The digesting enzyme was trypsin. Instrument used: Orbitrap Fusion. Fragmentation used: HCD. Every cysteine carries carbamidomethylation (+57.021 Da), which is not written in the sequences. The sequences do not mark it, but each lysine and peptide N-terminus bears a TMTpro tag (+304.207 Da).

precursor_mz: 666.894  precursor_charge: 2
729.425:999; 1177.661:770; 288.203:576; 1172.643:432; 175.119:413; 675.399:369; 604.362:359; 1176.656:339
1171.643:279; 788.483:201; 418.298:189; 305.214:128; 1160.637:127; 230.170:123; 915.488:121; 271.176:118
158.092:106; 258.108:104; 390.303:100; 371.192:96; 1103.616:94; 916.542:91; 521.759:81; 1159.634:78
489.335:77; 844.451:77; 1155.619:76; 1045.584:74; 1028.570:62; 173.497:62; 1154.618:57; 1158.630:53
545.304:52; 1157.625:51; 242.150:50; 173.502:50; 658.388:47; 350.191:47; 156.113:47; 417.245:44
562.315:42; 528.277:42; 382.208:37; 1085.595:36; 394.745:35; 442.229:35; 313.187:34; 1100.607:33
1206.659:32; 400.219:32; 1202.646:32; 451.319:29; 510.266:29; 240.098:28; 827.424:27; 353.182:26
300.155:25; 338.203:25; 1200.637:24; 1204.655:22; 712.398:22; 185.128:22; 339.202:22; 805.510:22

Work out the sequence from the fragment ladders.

Converting the precursor at m/z 666.894 (2+) to neutral mass gives 1331.773 Da.

y series from the C-terminal end, starting value H2O + H+ (19.018):
y1 175.119: +156.101 = R
y2 288.203: +113.084 = L/I
y3 417.245: +129.042 = E
y4 545.304: +128.059 = Q
y5 658.388: +113.084 = L/I
y6 729.425: +71.037 = A
y7 844.451: +115.026 = D
y8 915.488: +71.037 = A
The gap from the last y ion to the whole peptide (MH+) is 417.29, which corresponds to L/I with the terminal +304.21

b ladder, starting at 1.007 for a proton, read from the N-terminus:
b1 418.298: +417.291 = L/I with the terminal +304.21
b2 489.335: +71.037 = A
b3 604.362: +115.027 = D
b4 675.399: +71.037 = A
b5 788.483: +113.084 = L/I
b6 916.542: +128.059 = Q
b7 1045.584: +129.042 = E
Remainder from the last b ion to MH+ minus water: 269.19 = maybe L/I + R; order not shown

Answer: the peptide is LADALQELR, with calculated mass 1331.773 Da. Caveat: nothing in these steps tells L from I.

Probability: 99%
Fragment annotation: 175.119 [y1], 288.203 [y2], 417.245 [y3], 545.304 [y4], 658.388 [y5], 729.425 [y6], 844.451 [y7], 915.488 [y8], 418.298 [b1], 489.335 [b2], 604.362 [b3], 675.399 [b4], 788.483 [b5], 916.542 [b6], 1045.584 [b7], 158.092 [y1-NH3], 271.176 [y2-NH3], 400.219 [y3-NH3], 528.277 [y4-NH3], 712.398 [y6-NH3], 827.424 [y7-NH3], 390.303 [a1], 185.128 [internal AL], 240.098 [internal QE-H2O], 242.150 [internal LQ], 258.108 [internal QE], 300.155 [internal DAL], 313.187 [internal ALQ], 353.182 [internal LQE-H2O], 371.192 [internal LQE], 442.229 [internal ALQE], 305.214 [cleaved tag]